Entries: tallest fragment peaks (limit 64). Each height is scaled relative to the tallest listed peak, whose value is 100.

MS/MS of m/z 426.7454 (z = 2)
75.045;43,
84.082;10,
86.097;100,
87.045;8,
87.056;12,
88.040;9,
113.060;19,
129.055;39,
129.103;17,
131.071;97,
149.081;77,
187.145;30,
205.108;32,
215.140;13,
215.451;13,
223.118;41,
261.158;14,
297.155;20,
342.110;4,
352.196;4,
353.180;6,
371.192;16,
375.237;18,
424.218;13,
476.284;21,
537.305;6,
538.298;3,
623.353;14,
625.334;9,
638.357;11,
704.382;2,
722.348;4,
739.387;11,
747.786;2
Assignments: 261.158 [y2], 424.218 [y3], 537.305 [y4], 638.357 [y5], 739.387 [y6], 215.140 [b2], 129.103 [y1-H2O], 187.145 [a2], 84.082 [imm K-NH3], 86.097 [imm L/I], 87.056 [imm N]
Best match: LTTLYNK 99%
Elemental formula: C39H65N9O12
Error: +1.1 ppm
Stretches of unproven order: N6-K7

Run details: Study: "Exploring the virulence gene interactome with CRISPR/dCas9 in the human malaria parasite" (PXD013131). The sample comes from Plasmodium falciparum 3D7. Recorded for this sample: strain: 3D7. The proteins had been digested by trypsin. The instrument was Q Exactive HF-X, and the fragmentation method was HCD.